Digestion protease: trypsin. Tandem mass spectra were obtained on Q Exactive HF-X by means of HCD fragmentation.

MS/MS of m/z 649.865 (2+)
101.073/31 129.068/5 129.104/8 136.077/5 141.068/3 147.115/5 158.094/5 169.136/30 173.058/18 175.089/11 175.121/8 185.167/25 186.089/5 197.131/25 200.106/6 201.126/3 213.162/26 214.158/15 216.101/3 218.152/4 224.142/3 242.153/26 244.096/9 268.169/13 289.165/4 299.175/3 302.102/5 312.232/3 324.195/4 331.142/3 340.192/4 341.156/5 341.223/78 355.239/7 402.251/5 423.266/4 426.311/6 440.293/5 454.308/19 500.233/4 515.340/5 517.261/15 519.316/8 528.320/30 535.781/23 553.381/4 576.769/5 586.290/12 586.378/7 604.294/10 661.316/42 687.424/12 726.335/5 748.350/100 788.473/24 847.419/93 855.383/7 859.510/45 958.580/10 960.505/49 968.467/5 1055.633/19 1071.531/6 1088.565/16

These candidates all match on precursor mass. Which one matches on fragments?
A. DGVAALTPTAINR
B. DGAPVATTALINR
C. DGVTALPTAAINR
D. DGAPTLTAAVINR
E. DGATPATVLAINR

It's B: DGAPVATTALINR.

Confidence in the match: very strong
Fragment assignments: y1-NH3 = 158.094 | b2 = 173.058 | y1 = 175.121 | a3 = 216.101 | b3 = 244.096 | internal-APV = 268.169 | y2 = 289.165 | internal-LIN = 341.223 | y3 = 402.251 | y4 = 515.340 | y10-H2O^2 = 519.316 | y10^2 = 528.320 | y5 = 586.378 | y6 = 687.424 | y7 = 788.473 | y8 = 859.510 | y9 = 958.580 | y10 = 1055.633